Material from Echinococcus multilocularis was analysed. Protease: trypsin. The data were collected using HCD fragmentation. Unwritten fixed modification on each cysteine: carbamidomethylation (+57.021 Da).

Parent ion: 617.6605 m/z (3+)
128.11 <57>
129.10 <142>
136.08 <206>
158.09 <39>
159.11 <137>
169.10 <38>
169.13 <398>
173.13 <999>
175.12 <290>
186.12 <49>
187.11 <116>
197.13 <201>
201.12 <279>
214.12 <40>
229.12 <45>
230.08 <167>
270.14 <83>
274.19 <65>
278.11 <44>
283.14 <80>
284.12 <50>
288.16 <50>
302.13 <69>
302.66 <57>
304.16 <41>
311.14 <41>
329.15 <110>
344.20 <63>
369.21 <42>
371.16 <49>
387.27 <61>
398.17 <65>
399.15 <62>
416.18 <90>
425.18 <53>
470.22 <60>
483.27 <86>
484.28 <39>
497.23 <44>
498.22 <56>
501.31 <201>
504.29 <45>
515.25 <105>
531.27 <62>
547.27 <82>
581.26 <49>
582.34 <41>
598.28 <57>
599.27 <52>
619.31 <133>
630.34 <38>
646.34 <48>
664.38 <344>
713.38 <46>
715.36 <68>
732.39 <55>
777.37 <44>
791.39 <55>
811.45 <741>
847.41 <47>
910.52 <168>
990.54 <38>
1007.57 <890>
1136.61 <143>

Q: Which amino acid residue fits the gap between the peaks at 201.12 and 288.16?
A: The step is 87.04; serine (S) has residue mass 87.03 and matches it.

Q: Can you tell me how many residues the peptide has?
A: Number of residues: 16.

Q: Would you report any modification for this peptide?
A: Modifications to report: none.

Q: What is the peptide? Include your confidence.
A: SISVDNVEPVFYNLVR - 99%

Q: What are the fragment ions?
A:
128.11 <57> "unassigned"
129.10 <142> "unassigned"
136.08 <206> "imm. Y"
158.09 <39> "y1-NH3"
159.11 <137> "int. SV-CO"
169.10 <38> "int. SV-H2O"
169.13 <398> "int. PV-CO"
173.13 <999> "a2"
175.12 <290> "y1"
186.12 <49> "int. NV-CO"
187.11 <116> "int. SV"
197.13 <201> "int. PV"
201.12 <279> "b2"
214.12 <40> "int. NV"
229.12 <45> "int. VE"
230.08 <167> "int. DN"
270.14 <83> "b3-H2O"
274.19 <65> "y2"
278.11 <44> "int. YN"
283.14 <80> "int. FY-CO"
284.12 <50> "int. SVD-H2O"
288.16 <50> "b3"
302.13 <69> "int. SVD"
302.66 <57> "unassigned"
304.16 <41> "unassigned"
311.14 <41> "int. FY"
329.15 <110> "int. VDN"
344.20 <63> "int. PVF"
369.21 <42> "b4-H2O"
371.16 <49> "unassigned"
387.27 <61> "y3"
398.17 <65> "unassigned"
399.15 <62> "unassigned"
416.18 <90> "int. SVDN"
425.18 <53> "int. FYN"
470.22 <60> "unassigned"
483.27 <86> "unassigned"
484.28 <39> "y4-NH3"
497.23 <44> "unassigned"
498.22 <56> "unassigned"
501.31 <201> "y4"
504.29 <45> "y8++"
515.25 <105> "unassigned"
531.27 <62> "unassigned"
547.27 <82> "unassigned"
581.26 <49> "unassigned"
582.34 <41> "unassigned"
598.28 <57> "b6-H2O"
599.27 <52> "b6-NH3"
619.31 <133> "unassigned"
630.34 <38> "unassigned"
646.34 <48> "unassigned"
664.38 <344> "y5"
713.38 <46> "unassigned"
715.36 <68> "b7"
732.39 <55> "unassigned"
777.37 <44> "unassigned"
791.39 <55> "unassigned"
811.45 <741> "y6"
847.41 <47> "unassigned"
910.52 <168> "y7"
990.54 <38> "y8-NH3"
1007.57 <890> "y8"
1136.61 <143> "y9"